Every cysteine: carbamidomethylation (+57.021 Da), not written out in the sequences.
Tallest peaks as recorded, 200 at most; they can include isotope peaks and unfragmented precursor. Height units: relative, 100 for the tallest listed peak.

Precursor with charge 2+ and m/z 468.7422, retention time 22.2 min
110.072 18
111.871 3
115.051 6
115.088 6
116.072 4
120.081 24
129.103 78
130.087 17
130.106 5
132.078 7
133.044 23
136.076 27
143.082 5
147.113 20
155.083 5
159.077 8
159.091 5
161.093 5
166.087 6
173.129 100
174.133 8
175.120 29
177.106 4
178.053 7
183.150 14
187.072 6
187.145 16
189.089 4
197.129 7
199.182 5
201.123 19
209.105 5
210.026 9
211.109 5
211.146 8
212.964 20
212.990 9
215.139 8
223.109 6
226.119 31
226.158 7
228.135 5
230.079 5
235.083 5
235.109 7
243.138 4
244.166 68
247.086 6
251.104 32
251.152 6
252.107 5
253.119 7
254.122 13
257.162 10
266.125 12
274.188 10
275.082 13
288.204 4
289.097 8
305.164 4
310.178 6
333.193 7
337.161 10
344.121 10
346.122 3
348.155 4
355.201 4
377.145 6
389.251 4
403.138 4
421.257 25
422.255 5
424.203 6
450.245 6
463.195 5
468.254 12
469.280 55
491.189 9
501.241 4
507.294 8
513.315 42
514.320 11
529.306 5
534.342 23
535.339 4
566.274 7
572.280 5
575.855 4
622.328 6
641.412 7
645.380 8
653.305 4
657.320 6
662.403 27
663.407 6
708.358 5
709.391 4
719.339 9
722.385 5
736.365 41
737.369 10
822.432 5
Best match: GGCQIFVR [fairly confident]
Modified residues: only the fixed ones; Molecular formula: C40H65N13O11S; Intensity explained: 17%; Backbone bonds with an ion: 6 of 7; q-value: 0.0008; Protein: Myelin expression factor 2 (myef2, Q32PS6); Protein positions: 478-485; Residues whose order the peaks leave open: none
Ions assigned: b2 at 115.051 | Imm-F at 120.081 | Imm-C(cam) at 133.044 | y1 at 175.120 | a3 at 247.086 | y2-NH3 at 257.162 | y2 at 274.188 | b3 at 275.082 | b4 at 403.138 | y3 at 421.257 | y4 at 534.342 | y5-NH3 at 645.380 | y5 at 662.403 | y5+i at 663.407 | y6 at 822.432

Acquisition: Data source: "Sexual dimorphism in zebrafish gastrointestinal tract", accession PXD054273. Source species: Danio rerio. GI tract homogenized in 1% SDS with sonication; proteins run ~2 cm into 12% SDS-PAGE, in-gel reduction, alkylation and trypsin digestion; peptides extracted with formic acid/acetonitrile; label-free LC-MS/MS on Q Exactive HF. Sample details: material: gastrointestinal tract. The enzyme used for digestion was trypsin. Instrument used: Q Exactive HF. Fragmentation used: HCD.